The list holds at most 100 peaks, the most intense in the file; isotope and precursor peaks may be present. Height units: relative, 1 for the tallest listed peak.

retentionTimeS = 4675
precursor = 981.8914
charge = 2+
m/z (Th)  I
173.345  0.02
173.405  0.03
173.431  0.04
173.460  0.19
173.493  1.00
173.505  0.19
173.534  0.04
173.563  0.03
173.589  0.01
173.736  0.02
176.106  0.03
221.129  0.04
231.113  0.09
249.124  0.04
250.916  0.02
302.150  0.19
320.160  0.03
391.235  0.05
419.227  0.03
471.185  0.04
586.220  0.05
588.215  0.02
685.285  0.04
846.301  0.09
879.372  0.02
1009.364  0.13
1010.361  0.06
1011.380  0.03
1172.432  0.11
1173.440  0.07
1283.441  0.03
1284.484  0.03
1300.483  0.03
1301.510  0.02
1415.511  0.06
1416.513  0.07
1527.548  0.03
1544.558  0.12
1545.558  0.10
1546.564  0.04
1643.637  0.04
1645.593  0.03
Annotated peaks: 471.185 is y3 +C[Carboxymethyl]YK, 586.220 is y4 +D, 685.285 is y5 +V, 846.301 is y6 +C[Carboxymethyl], 1009.364 is y7 +Y, 1172.432 is y8 +Y, 1300.483 is y9 +Q, 1415.511 is y10 +D, 1544.558 is y11 +E, 1643.637 is y12 +V, 249.124 is b2 +FT, 320.160 is b3 +A, 419.227 is b4 +V, 231.113 is b2-H2O, 302.150 is b3-H2O, 221.129 is a2, 391.235 is a4, 1010.361 is y7 isotope, 1173.440 is y8 isotope, 1416.513 is y10 isotope, 1545.558 is y11 isotope, 1546.564 is y11 2nd isotope
Call: FTAVEDQYYC[Carboxymethyl]VDC[Carboxymethyl]YK (99%)
Modified residues: carboxymethylation on C10 and carboxymethylation on C13
Formula: C87H119N17O31S2
Error: -0.9 ppm
Backbone bonds with an ion: 11 of 14
Observed mass: 1961.768 Da
Residues whose order the peaks leave open: F1-T2, C13-K15

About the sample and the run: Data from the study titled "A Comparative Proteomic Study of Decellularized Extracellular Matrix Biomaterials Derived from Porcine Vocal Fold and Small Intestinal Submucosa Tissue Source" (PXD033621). Derived from Sus scrofa. Sample conditions: material: vocal fold; treatment: native (not decellularized). Protease for the digest: trypsin. Instrument | Orbitrap Fusion.